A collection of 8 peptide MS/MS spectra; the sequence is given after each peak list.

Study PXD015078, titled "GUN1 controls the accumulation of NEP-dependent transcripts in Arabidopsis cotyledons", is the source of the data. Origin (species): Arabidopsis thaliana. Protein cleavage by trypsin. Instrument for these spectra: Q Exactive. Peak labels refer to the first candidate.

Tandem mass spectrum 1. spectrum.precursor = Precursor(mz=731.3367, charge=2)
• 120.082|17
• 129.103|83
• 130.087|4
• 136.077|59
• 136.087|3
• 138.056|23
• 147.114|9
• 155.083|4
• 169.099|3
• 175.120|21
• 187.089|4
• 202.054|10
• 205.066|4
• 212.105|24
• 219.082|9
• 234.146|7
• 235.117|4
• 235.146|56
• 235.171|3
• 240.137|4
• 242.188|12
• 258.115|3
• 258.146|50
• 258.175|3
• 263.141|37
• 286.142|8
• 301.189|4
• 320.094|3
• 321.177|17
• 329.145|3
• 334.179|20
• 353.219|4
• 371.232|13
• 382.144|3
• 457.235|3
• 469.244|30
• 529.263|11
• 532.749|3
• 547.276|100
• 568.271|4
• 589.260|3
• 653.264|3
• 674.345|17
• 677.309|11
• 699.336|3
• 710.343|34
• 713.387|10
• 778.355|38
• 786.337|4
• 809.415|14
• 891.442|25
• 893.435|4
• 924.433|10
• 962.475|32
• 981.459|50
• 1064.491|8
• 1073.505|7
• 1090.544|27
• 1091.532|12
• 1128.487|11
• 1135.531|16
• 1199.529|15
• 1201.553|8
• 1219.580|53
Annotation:
* 147.114 = y1 +K
* 234.146 = y2 +S
* 321.177 = y3 +S
* 547.276 = y5 +PE
* 710.343 = y6 +Y
* 809.415 = y7 +V
* 924.433 = y8 +D
* 981.459 = y9 +G
* 1128.487 = y10 +M[Oxidation]
* 1199.529 = y11 +A
* 263.141 = b2 +VY
* 334.179 = b3 +A
* 653.264 = b6 +M[Oxidation]GD
* 129.103 = y1-H2O
* 130.087 = y1-NH3
* 529.263 = y5-H2O
* 1064.491 = y10-CH4SO
* 1135.531 = y11-CH4SO
* 235.146 = a2
* 699.336 = precursor-CH4SO²⁺
* 205.066 = int(M[Oxidation]G)
* 219.082 = int(AM[Oxidation])
* 320.094 = int(M[Oxidation]GD)
* 382.144 = int(YAM[Oxidation])
* 136.077 = imm Y
Match: VYAM[Oxidation]GDVYPESSK [near certain]
Calculated monoisotopic mass: 1460.6493 Da
Intensity explained: 53%
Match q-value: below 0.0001

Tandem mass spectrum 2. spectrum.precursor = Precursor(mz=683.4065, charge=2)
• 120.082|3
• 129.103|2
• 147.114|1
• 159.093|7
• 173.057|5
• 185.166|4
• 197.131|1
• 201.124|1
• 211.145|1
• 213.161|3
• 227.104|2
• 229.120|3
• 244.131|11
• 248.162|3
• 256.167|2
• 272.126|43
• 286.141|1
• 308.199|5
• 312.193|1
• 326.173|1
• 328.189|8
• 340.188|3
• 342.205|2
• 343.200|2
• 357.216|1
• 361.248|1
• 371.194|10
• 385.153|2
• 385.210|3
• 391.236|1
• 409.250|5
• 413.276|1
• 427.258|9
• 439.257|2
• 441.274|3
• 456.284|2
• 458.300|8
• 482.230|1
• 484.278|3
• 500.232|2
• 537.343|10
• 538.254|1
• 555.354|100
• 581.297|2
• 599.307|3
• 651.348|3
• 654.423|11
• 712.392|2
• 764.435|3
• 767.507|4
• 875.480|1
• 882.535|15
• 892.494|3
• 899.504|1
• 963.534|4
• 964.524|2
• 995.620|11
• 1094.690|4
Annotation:
* 147.114 = y1 +K
* 248.162 = y2 +T
* 361.248 = y3 +L
* 458.300 = y4 +P
* 555.354 = y5 +P
* 654.423 = y6 +V
* 767.507 = y7 +L
* 882.535 = y8 +D
* 995.620 = y9 +L
* 1094.690 = y10 +V
* 173.057 = b2 +DG
* 272.126 = b3 +V
* 371.194 = b4 +V
* 484.278 = b5 +L
* 599.307 = b6 +D
* 712.392 = b7 +L
* 129.103 = y1-H2O
* 441.274 = y4-NH3
* 537.343 = y5-H2O
* 581.297 = b6-H2O
* 244.131 = a3
* 343.200 = a4
* 456.284 = a5
* 185.166 = int(VL-CO)
* 197.131 = int(VP)
* 201.124 = int(LD-CO)
* 211.145 = int(PL)
* 213.161 = int(VL)
* 229.120 = int(LD)
* 256.167 = int(GVV)
* 308.199 = int(PPL)
* 312.193 = int(PLT)
* 328.189 = int(VLD)
* 342.205 = int(LDL)
* 409.250 = int(PPLT)
* 427.258 = int(VVLD)
Match: DGVVLDLVPPLTK [near certain]
Calculated monoisotopic mass: 1364.7915 Da
Intensity explained: 86%
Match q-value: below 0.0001

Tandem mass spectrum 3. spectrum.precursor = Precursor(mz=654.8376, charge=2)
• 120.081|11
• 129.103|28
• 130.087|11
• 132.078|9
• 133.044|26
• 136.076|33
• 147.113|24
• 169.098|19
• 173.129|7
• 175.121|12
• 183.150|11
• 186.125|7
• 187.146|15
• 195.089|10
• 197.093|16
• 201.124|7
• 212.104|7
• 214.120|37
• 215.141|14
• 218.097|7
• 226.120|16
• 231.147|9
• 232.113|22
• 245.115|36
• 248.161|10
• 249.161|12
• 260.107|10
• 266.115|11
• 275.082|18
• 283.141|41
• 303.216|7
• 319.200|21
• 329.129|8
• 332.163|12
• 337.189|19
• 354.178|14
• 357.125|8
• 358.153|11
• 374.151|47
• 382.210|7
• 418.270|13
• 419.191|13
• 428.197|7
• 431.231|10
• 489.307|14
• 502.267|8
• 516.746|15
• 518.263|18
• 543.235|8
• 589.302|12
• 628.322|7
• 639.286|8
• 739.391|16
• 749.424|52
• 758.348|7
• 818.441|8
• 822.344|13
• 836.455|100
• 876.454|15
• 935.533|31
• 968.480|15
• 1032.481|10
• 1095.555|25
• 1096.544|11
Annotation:
* 147.113 = y1 +K
* 248.161 = y2 +T
* 319.200 = y3 +A
* 418.270 = y4 +V
* 489.307 = y5 +A
* 749.424 = y7 +PY
* 836.455 = y8 +S
* 935.533 = y9 +V
* 1095.555 = y10 +C[Carbamidomethyl]
* 214.120 = b2 +VN
* 374.151 = b3 +C[Carbamidomethyl]
* 129.103 = y1-H2O
* 130.087 = y1-NH3
* 818.441 = y8-H2O
* 197.093 = b2-NH3
* 357.125 = b3-NH3
* 186.125 = a2
* 232.113 = int(C[Carbamidomethyl]V-CO)
* 260.107 = int(C[Carbamidomethyl]V)
* 275.082 = int(NC[Carbamidomethyl])
* 332.163 = int(PYA)
* 431.231 = int(PYAV)
* 502.267 = int(PYAVA)
* 133.044 = imm C(cam)
* 136.076 = imm Y
Match: VNC[Carbamidomethyl]VSPYAVATK [near certain]
Calculated monoisotopic mass: 1307.6544 Da
Intensity explained: 54%
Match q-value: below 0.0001

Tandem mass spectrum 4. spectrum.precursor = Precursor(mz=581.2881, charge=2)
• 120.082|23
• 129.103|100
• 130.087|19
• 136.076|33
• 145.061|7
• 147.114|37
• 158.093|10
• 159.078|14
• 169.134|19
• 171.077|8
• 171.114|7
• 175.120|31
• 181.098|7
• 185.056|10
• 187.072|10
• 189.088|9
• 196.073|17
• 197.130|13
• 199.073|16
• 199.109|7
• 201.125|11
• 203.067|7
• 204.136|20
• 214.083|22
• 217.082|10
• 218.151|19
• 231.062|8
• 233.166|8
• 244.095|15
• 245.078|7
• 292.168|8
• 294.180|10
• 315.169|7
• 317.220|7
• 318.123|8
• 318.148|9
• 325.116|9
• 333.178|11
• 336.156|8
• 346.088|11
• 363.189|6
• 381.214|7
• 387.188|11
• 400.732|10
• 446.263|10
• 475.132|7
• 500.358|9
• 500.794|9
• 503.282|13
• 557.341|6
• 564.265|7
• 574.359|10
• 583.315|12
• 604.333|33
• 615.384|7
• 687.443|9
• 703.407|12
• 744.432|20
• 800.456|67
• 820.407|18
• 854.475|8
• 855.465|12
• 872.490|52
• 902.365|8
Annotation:
* 147.114 = y1 +K
* 204.136 = y2 +G
* 317.220 = y3 +I
* 446.263 = y4 +E
* 574.359 = y5 +K
* 687.443 = y6 +L
* 231.062 = b2 +DD
* 346.088 = b3 +D
* 475.132 = b4 +E
* 129.103 = y1-H2O
* 130.087 = y1-NH3
* 203.067 = a2
Match: DDDELKEIGK [very likely]
Calculated monoisotopic mass: 1160.5561 Da
Intensity explained: 25%
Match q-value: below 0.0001
Protein match: Carboxyvinyl-carboxyphosphonate phosphorylmutase, chloroplastic (At1g77060, O49290)

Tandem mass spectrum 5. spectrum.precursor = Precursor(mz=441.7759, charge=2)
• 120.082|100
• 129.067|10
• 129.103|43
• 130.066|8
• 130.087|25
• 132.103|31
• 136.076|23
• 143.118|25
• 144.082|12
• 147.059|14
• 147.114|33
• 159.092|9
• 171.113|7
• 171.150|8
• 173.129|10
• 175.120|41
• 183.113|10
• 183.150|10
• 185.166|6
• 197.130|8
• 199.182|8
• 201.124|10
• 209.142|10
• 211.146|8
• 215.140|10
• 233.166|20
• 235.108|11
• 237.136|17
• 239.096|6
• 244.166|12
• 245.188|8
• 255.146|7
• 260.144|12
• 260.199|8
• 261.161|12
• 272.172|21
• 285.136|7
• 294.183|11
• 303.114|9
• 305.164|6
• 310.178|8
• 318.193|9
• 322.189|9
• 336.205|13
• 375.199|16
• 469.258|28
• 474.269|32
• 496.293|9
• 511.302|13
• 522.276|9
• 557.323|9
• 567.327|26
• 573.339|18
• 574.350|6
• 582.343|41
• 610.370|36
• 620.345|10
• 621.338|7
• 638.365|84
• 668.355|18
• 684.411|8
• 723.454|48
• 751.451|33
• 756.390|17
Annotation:
* 132.103 = y1 +I
* 245.188 = y2 +L
* 496.293 = b4
* 567.327 = b5 +A
* 638.365 = b6 +A
* 751.451 = b7 +L
* 237.136 = b2-NH3
* 621.338 = b6-NH3
* 610.370 = a6
* 723.454 = a7
Match: RPIEAALI [very likely]
Calculated monoisotopic mass: 881.5335 Da
Intensity explained: 26%
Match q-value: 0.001

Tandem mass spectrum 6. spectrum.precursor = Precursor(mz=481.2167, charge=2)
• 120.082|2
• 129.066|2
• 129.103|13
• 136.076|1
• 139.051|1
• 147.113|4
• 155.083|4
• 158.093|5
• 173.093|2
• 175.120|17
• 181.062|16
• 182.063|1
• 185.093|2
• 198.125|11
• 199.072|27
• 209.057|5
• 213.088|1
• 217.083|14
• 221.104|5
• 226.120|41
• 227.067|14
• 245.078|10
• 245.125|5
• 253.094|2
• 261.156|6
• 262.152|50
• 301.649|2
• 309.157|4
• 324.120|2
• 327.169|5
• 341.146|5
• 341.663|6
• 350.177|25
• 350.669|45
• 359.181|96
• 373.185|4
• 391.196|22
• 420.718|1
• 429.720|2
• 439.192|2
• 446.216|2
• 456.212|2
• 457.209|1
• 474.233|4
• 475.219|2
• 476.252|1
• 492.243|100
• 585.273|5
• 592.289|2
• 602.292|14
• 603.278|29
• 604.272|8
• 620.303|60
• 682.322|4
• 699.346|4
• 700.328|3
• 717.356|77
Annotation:
* 175.120 = y1 +R
* 262.152 = y2 +S
* 391.196 = y3 +E
* 492.243 = y4 +T
* 620.303 = y5 +Q
* 717.356 = y6 +P
* 359.181 = y6²⁺
* 245.078 = b2 +ED
* 158.093 = y1-NH3
* 245.125 = y2-NH3
* 373.185 = y3-H2O
* 474.233 = y4-H2O
* 475.219 = y4-NH3
* 602.292 = y5-H2O
* 603.278 = y5-NH3
* 301.649 = y5-H2O²⁺
* 699.346 = y6-H2O
* 700.328 = y6-NH3
* 350.177 = y6-H2O²⁺
* 350.669 = y6-NH3²⁺
* 227.067 = b2-H2O
* 324.120 = b3-H2O
* 217.083 = a2
* 185.093 = int(DP-CO)
* 198.125 = int(PQ-CO)
* 213.088 = int(DP)
* 226.120 = int(PQ)
* 309.157 = int(PQT-H2O)
* 327.169 = int(PQT)
* 341.146 = int(DPQ)
* 456.212 = int(PQTE)
Match: EDPQTESR [near certain]
Calculated monoisotopic mass: 960.4149 Da
Intensity explained: 84%
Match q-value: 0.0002

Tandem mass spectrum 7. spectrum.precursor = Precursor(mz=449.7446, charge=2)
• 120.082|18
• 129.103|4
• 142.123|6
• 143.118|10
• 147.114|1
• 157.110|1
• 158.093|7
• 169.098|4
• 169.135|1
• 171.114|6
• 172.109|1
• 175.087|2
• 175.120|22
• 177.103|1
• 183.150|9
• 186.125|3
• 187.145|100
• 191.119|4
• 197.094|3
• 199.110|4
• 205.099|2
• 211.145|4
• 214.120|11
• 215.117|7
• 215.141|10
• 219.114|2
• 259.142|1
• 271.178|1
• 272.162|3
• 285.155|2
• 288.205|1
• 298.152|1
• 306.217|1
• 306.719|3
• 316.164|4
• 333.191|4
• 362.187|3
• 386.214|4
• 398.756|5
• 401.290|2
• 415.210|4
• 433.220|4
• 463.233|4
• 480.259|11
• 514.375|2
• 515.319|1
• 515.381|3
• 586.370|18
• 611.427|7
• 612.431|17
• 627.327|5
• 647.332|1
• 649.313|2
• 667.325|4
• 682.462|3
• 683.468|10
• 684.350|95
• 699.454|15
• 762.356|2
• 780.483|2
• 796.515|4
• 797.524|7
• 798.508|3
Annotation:
* 175.120 = y1 +R
* 333.191 = y3 +GT
* 480.259 = y4 +F
* 627.327 = y5 +F
* 684.350 = y6 +G
* 215.141 = b2 +TI
* 272.162 = b3 +G
* 157.110 = y1-H2O
* 158.093 = y1-NH3
* 259.142 = y2-NH3
* 316.164 = y3-NH3
* 463.233 = y4-NH3
* 667.325 = y6-NH3
* 187.145 = a2
* 143.118 = int(IG-CO)
* 171.114 = int(IG)
* 177.103 = int(GF-CO)
* 205.099 = int(GF)
* 120.082 = imm F
Match: TIGFFGTR [near certain]
Calculated monoisotopic mass: 897.4709 Da
Intensity explained: 61%
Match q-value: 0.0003

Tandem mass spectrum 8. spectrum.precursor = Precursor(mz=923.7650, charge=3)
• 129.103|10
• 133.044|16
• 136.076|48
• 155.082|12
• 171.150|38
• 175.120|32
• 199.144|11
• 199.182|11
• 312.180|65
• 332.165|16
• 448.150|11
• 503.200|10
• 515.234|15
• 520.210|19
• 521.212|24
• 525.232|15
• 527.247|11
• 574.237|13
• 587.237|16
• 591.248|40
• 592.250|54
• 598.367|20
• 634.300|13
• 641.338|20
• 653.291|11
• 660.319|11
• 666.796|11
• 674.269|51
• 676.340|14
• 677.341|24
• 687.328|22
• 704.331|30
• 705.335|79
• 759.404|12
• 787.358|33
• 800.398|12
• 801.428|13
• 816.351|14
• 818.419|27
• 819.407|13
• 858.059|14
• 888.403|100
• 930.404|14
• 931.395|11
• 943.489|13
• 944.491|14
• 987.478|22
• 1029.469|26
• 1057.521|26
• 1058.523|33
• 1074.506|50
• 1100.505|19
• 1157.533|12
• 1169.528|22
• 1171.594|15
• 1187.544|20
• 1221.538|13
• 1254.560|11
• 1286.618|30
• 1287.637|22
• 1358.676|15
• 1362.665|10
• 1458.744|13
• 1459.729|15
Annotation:
* 175.120 = y1 +R
* 312.180 = y2 +H
* 587.237 = y4 +C[Carbamidomethyl]D
* 674.269 = y5 +S
* 787.358 = y6 +L
* 888.403 = y7 +T
* 987.478 = y8 +V
* 1074.506 = y9 +S
* 1221.538 = y10 +M[Oxidation]
* 199.144 = b2 +VV
* 171.150 = a2
* 525.232 = int(PGTGPD)
* 133.044 = imm C(cam)
* 136.076 = imm Y
Match: VVPGTGPDQYNVASYM[Oxidation]SVTLSC[Carbamidomethyl]DHR [very likely]
Calculated monoisotopic mass: 2768.2534 Da
Intensity explained: 35%
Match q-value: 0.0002